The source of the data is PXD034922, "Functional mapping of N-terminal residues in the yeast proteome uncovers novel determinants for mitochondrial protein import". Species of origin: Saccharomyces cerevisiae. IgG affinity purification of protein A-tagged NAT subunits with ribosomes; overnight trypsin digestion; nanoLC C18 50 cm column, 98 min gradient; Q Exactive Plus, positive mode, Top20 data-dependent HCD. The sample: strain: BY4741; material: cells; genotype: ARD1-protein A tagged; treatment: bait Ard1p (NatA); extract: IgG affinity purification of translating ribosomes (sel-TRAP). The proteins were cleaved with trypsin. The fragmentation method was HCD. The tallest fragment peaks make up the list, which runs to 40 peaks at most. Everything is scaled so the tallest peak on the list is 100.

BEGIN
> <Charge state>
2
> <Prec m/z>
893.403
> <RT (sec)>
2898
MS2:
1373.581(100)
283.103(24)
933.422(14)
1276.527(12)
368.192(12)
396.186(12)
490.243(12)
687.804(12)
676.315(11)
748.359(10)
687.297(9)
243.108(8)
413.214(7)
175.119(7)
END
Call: GLGNAPGGNDGEAWWER, probability 90%
Mods: none; Elemental formula: C77H108N24O26; Share of listed intensity explained: 82%; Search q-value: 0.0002; Taxon: Saccharomyces cerevisiae; Measured neutral mass: 1784.791 Da; Order taken from the database: G1-A5, G7-D10, G11-A13, W15-E16
Fragment assignments: 175.12: y1; 490.24: y3; 676.32: y4; 933.42: y7; 1276.53: y11; 1373.58: y12; 687.30: y12++; 413.21: b5; 396.19: b5-NH3; 243.11: int. GNA; 687.80: y12++ iso1